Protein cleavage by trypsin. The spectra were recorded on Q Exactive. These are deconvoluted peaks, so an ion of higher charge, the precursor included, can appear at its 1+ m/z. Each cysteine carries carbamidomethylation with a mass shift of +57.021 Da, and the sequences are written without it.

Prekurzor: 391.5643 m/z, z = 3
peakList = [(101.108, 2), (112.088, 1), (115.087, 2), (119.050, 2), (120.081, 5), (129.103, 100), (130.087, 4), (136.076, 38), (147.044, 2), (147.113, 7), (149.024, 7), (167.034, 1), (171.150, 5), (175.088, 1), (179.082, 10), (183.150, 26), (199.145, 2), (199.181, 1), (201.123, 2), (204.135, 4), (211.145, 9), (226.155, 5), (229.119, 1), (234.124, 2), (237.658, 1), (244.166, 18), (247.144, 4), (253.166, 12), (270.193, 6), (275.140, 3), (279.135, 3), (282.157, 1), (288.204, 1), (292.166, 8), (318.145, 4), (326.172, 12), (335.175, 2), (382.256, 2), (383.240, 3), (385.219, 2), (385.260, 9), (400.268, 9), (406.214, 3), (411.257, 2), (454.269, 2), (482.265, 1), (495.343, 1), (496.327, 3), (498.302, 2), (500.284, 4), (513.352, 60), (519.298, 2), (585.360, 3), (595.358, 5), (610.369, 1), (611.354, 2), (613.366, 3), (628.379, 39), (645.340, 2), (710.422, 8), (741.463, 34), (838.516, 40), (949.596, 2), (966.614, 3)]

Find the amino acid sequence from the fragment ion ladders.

The precursor appears at m/z 391.5643 with charge 3+; its neutral mass is 1171.671 Da.

From a start of water plus a proton (19.018), the y ions read from the C-terminal end:
y1 147.113: +128.095 = K
y2 244.166: +97.053 = P
y3 400.268: +156.102 = R
y4 513.352: +113.084 = L/I
y5 628.379: +115.027 = D
y6 741.463: +113.084 = L/I
y7 838.516: +97.053 = P
y8 966.614: +128.098 = K
Subtracting the last y ion from MH+: 206.06 = Y with the terminal +43.01

The peptide assignment is (carb)-YKPLDLRPK, for which the calculated mass is 1171.671 Da. The steps do not tell L from I, so the letters chosen there are not shown by the ladders.

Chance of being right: 0.90
Annotated peaks:
- K immonium, 101.108
- R-NH3 immonium, 112.088
- y1-H2O, 129.103
- y1-NH3, 130.087
- Y immonium, 136.076
- y1, 147.113
- a1, 179.082
- int(PL-CO), 183.150
- int(LD-CO), 201.123
- int(PL), 211.145
- y2-H2O, 226.155
- int(LD), 229.119
- y2, 244.166
- int(LR), 270.193
- b2-NH3, 318.145
- int(PLD), 326.172
- b2, 335.175
- y3-H2O, 382.256
- y3-NH3, 383.240
- int(DLR), 385.219
- y3, 400.268
- int(KPLD), 454.269
- y4-H2O, 495.343
- y4-NH3, 496.327
- int(LDLR), 498.302
- y4, 513.352
- int(PLDLR), 595.358
- y5-H2O, 610.369
- y5-NH3, 611.354
- y5, 628.379
- y6, 741.463
- y7, 838.516
- y8, 966.614